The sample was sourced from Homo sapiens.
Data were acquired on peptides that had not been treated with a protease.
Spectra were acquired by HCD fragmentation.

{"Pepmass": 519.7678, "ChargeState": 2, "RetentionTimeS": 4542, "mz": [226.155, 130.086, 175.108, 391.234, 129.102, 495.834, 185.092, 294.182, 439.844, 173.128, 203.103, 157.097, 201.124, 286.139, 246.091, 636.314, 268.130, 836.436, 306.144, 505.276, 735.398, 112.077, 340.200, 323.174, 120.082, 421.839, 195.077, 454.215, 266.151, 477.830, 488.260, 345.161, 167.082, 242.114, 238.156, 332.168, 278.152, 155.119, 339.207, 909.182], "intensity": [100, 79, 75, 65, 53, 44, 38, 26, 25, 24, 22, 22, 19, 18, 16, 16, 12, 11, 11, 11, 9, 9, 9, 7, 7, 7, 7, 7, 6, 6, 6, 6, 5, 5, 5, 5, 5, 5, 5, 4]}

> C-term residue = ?
Phenylalanine (F)

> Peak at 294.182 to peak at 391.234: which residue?
They sit 97.052 apart, and that matches proline (P) (residue mass 97.053).

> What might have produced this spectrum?
1) TTTVMNPKF, probability 0.99

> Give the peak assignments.
imm. F 120.082
a2 175.108
b2-H2O 185.092
b2 203.103
b3-H2O 286.139
y2 294.182
internal-NPK 340.200
internal-VMN 345.161
y3 391.234
y4 505.276
y5 636.314
y7 836.436